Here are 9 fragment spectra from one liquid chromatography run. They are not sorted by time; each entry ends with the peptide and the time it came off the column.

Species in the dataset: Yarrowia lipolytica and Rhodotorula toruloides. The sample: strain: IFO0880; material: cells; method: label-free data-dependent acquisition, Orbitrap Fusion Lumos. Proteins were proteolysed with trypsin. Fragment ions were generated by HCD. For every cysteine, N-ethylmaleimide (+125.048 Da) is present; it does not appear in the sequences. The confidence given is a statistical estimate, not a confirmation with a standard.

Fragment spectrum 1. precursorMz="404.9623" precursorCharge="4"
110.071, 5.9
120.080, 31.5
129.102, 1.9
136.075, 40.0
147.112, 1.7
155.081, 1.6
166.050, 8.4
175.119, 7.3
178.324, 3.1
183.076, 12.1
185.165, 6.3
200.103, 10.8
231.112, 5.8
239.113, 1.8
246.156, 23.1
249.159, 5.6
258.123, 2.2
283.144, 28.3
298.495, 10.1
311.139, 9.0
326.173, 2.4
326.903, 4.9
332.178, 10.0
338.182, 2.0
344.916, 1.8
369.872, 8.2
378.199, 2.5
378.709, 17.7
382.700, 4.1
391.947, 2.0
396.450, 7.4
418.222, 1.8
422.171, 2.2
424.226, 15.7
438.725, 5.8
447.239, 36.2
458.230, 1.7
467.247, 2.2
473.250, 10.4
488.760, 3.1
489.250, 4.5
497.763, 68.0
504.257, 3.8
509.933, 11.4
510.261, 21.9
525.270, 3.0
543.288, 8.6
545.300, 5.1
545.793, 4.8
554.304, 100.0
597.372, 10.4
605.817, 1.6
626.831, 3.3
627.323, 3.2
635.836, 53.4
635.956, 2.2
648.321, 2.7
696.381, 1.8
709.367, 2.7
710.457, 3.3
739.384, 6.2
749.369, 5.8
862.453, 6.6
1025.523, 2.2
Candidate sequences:
  AQFYLTHGRPAEAR (0.99)
Peak labels: y(10)(2+) 554.304, y(9)(2+) 497.763, y(11)(2+) 635.836, immonium Y 136.075, y(8)(2+) 447.239, immonium F 120.080, int(FY-CO) 283.144, y(2) 246.156, y(7)(2+) 378.709, y(11)(3+) 424.226, b(2)-NH3 183.076, b(2) 200.103, y(12)(3+) 473.250, y(8)(3+) 298.495, y(9)(3+) 332.178, int(FY) 311.139, y(5) 543.288, y(10)(3+) 369.872, y(1) 175.119, y(7)-NH3 739.384, immonium H 110.071, y(8)-NH3(2+) 438.725, y(10)-H2O(2+) 545.300, y(10)-NH3(2+) 545.793, y(9)-NH3(2+) 489.250, y(11)-H2O(2+) 626.831, y(11)-NH3(2+) 627.323, y(9)-H2O(2+) 488.760, int(FYLT) 525.270, y(12)(2+) 709.367, int(YLT) 378.199, int(TH) 239.113
RT: 30.2 min

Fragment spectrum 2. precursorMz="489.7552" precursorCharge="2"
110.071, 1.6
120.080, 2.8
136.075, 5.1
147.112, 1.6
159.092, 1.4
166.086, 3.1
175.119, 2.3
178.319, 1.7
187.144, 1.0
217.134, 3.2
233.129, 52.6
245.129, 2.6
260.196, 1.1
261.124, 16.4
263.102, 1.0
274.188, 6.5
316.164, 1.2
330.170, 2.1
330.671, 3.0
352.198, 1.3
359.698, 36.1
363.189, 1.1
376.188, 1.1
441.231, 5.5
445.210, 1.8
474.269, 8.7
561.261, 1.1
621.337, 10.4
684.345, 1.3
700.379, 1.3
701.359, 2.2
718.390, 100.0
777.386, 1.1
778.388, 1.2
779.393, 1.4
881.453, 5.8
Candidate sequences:
  PYPFAEVR (0.99)
Peak labels: y(6) 718.390, a(2) 233.129, y(6)(2+) 359.698, b(2) 261.124, y(5) 621.337, y(4) 474.269, y(2) 274.188, y(7) 881.453, y(7)(2+) 441.231, immonium Y 136.075, int(PF-CO) 217.134, immonium F 120.080, int(PF) 245.129, y(1) 175.119, y(6)-NH3 701.359, int(PFAE) 445.210, y(6)-H2O 700.379, int(PFA) 316.164
RT: 48.1 min

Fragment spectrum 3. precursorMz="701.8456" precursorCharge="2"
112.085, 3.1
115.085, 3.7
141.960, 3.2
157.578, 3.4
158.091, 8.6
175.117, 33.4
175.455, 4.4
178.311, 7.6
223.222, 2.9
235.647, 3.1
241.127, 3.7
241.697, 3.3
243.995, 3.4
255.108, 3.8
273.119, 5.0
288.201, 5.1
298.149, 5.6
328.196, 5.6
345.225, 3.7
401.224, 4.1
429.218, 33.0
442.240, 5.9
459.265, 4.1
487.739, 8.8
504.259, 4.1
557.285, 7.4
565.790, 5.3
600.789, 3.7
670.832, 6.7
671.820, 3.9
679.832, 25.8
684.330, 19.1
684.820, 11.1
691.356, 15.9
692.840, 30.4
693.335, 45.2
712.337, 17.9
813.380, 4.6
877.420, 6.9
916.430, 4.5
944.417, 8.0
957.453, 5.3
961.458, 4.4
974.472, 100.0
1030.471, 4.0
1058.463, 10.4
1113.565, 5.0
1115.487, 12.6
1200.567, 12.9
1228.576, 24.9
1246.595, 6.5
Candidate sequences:
  GGGTRPGETMNGLR (0.99)
Peak labels: y(9) 974.472, p-NH3(2+) 693.335, y(1) 175.117, b(5) 429.218, p-H2O(2+) 692.840, b(13) 1228.576, b(8) 712.337, y(6) 691.356, b(12) 1115.487, b(11) 1058.463, y(9)(2+) 487.739, y(1)-NH3 158.091, b(10) 944.417, y(10)-NH3(2+) 557.285, y(8) 877.420, y(4)-NH3 442.240, y(3)-NH3 328.196, y(9)-NH3 957.453, y(10)(2+) 565.790, y(2) 288.201, b(4) 273.119, b(9) 813.380, a(10) 916.430, a(5) 401.224, y(4) 459.265, a(11) 1030.471, b(4)-H2O 255.108, y(3) 345.225
RT: 24.2 min

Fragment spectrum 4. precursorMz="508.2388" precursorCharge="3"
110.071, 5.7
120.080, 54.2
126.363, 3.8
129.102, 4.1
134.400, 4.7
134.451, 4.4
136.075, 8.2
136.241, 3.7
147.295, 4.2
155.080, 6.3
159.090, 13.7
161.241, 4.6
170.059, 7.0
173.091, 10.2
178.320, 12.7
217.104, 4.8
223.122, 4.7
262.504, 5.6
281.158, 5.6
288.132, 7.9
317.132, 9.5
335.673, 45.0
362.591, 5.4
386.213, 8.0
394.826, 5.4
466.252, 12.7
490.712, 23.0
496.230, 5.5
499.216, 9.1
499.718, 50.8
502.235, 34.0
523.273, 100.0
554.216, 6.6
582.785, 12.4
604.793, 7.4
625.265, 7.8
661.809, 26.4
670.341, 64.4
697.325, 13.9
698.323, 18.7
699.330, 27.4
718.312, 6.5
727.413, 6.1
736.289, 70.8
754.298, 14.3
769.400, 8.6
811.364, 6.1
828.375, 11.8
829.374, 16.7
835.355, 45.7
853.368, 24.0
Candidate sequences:
  EASAHEEVFGGRPH (0.99)
Peak labels: y(5) 523.273, b(7)-H2O 736.289, y(6) 670.341, immonium F 120.080, b(8)-H2O 835.355, y(6)(2+) 335.673, p-H2O(3+) 502.235, y(12)(2+) 661.809, b(8) 853.368, b(7) 754.298, y(13)(2+) 697.325, y(4) 466.252, y(10)(2+) 582.785, a(2) 173.091, y(7) 769.400, b(6) 625.265, immonium H 110.071
RT: 23.3 min

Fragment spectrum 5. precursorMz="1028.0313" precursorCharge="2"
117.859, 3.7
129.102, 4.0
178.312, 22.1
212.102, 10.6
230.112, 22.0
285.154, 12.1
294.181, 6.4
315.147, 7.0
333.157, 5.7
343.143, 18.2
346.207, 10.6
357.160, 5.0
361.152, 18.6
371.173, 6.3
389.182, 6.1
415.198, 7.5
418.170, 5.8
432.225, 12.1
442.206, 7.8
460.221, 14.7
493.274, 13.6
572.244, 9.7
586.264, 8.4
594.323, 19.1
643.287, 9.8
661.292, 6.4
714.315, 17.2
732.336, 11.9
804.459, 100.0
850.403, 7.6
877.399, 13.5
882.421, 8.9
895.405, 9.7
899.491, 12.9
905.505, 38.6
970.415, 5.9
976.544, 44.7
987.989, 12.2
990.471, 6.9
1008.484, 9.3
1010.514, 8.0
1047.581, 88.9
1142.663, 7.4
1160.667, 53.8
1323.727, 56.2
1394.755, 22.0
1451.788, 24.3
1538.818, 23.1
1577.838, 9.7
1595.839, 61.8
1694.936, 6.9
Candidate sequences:
  AASMVGSGAYIAATPLTFAQK (0.99)
Peak labels: y(7) 804.459, y(10) 1047.581, y(16) 1595.839, y(12) 1323.727, y(11) 1160.667, y(9) 976.544, y(8) 905.505, y(14) 1451.788, y(15) 1538.818, b(3) 230.112, y(13) 1394.755, y(5) 594.323, b(4) 361.152, b(4)-H2O 343.143, b(9)-H2O 714.315, b(5) 460.221, y(4) 493.274, a(5) 432.225, b(9) 732.336, y(3) 346.207, b(3)-H2O 212.102, b(8)-H2O 643.287, y(16)-H2O 1577.838, b(10) 895.405, b(11) 1008.484, b(7)-H2O 586.264, b(5)-H2O 442.206, y(11)-H2O 1142.663, b(11)-H2O 990.471, b(8) 661.292, int(ASMV) 389.182, a(4) 333.157, y(1)-H2O 129.102
RT: 76.4 min

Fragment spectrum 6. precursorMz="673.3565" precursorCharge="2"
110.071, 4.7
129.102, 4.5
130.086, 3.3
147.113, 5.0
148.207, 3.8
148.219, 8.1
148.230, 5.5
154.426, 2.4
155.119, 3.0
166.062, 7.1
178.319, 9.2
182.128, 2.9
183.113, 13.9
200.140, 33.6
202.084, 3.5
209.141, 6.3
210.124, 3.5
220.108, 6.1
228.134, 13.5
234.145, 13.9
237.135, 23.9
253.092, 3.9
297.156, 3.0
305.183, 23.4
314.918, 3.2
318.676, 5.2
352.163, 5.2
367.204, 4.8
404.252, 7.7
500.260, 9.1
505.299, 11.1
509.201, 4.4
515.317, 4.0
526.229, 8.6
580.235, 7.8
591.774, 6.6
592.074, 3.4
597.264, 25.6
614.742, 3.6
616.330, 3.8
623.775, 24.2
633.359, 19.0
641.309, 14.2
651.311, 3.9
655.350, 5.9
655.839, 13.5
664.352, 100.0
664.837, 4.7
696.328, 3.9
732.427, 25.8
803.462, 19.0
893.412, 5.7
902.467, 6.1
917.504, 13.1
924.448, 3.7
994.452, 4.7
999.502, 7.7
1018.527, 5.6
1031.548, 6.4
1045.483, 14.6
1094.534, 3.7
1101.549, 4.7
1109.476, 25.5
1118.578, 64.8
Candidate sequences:
  QVSNNAVQTVASK (0.99)
Peak labels: p-H2O(2+) 664.352, y(11) 1118.578, a(2) 200.140, y(7) 732.427, b(6)-NH3 597.264, y(3) 305.183, y(8) 803.462, y(6) 633.359, y(2) 234.145, b(2) 228.134, y(9) 917.504, y(5) 505.299, b(5)-NH3 526.229, y(4) 404.252, y(10) 1031.548, y(1) 147.113, y(11)-NH3 1101.549, p-NH3(2+) 664.837, y(1)-H2O 129.102, b(7)-NH3 696.328, y(6)-NH3 616.330, b(9)-H2O 924.448, int(SN) 202.084, b(2)-H2O 210.124, y(1)-NH3 130.086, b(3)-H2O 297.156
RT: 26.6 min

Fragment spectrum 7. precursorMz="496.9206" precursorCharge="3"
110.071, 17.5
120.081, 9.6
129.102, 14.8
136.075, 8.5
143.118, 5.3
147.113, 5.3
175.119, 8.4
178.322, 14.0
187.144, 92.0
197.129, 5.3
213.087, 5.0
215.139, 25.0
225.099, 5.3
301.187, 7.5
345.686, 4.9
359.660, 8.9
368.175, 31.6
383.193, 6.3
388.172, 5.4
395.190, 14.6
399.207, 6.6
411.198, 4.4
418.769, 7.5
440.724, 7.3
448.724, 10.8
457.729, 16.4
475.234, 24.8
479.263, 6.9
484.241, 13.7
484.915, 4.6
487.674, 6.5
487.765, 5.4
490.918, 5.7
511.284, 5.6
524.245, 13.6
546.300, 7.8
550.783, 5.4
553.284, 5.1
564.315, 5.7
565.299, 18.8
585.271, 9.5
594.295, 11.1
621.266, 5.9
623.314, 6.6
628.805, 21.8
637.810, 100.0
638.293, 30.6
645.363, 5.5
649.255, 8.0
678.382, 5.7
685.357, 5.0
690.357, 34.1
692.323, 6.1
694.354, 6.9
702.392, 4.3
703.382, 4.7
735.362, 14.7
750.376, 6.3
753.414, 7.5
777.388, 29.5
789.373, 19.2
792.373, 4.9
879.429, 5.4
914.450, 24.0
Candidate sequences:
  TLSSSVHSPSLMSR (0.99)
Peak labels: y(12)(2+) 637.810, a(2) 187.144, y(6) 690.357, y(7) 777.388, b(2) 215.139, y(8) 914.450, y(12)-H2O(2+) 628.805, immonium H 110.071, y(8)(2+) 457.729, y(11)(2+) 594.295, b(9)(2+) 448.724, y(1) 175.119, y(13)(2+) 694.354, p-H2O(3+) 490.918, y(10)(2+) 550.783, b(2)-H2O 197.129, int(HS) 225.099, y(6)(2+) 345.686, int(SSVH) 411.198
RT: 39.5 min

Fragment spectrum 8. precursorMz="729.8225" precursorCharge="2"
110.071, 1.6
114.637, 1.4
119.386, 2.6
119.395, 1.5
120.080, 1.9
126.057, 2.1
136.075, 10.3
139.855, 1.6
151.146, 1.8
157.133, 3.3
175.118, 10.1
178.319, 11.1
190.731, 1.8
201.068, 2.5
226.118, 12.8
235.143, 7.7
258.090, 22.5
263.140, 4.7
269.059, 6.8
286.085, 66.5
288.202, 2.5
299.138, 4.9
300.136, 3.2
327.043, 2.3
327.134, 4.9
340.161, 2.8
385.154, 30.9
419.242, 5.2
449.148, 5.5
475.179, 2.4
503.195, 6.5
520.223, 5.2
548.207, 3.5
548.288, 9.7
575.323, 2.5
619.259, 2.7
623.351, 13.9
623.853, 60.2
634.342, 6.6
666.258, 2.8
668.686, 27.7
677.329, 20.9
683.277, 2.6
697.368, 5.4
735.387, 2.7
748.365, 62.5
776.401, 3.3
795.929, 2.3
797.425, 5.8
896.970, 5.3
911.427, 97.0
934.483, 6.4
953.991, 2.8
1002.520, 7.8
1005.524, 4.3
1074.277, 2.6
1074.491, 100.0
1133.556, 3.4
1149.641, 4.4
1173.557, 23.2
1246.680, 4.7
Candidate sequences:
  GCVYYAEEMIR (0.99)
Peak labels: y(8) 1074.491, y(7) 911.427, b(2) 286.085, y(6) 748.365, b(3) 385.154, y(9) 1173.557, a(2) 258.090, y(5) 677.329, immonium Y 136.075, y(1) 175.118, y(4) 548.288, int(VY-CO) 235.143, y(3) 419.242, int(YY) 327.134, int(YY-CO) 299.138, int(VY) 263.140, y(2) 288.202
RT: 65.7 min

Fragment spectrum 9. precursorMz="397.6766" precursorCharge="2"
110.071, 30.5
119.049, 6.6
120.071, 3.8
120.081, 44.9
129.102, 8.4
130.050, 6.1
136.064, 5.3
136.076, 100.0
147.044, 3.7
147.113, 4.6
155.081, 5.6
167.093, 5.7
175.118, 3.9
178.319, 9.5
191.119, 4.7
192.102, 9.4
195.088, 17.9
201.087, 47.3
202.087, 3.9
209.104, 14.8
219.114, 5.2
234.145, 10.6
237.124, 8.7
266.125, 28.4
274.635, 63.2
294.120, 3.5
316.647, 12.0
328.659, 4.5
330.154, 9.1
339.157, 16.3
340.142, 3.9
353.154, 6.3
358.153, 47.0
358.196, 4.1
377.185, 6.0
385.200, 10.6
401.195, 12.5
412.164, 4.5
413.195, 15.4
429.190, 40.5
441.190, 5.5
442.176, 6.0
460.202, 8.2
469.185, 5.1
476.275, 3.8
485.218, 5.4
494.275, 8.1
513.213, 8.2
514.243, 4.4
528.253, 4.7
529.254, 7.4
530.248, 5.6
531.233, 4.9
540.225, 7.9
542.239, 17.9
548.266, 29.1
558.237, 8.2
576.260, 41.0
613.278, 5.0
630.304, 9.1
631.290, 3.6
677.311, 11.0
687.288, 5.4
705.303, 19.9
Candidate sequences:
  YGHAFEA (0.95)
Peak labels: immonium Y 136.076, y(2)-H2O 201.087, b(3) 358.153, immonium F 120.081, b(5) 576.260, b(4) 429.190, immonium H 110.071, a(5) 548.266, int(GHA) 266.125, b(6) 705.303, int(GH) 195.088, int(GHAF) 413.195, int(HA) 209.104, a(4) 401.195, a(6) 677.311, a(3) 330.154, b(6)(2+) 353.154, int(GH-CO) 167.093, int(HAFE) 485.218, b(6)-H2O 687.288, int(AF) 219.114, y(6)-H2O 613.278, int(AF-CO) 191.119, b(3)-H2O 340.142, y(6) 631.290
RT: 27.3 min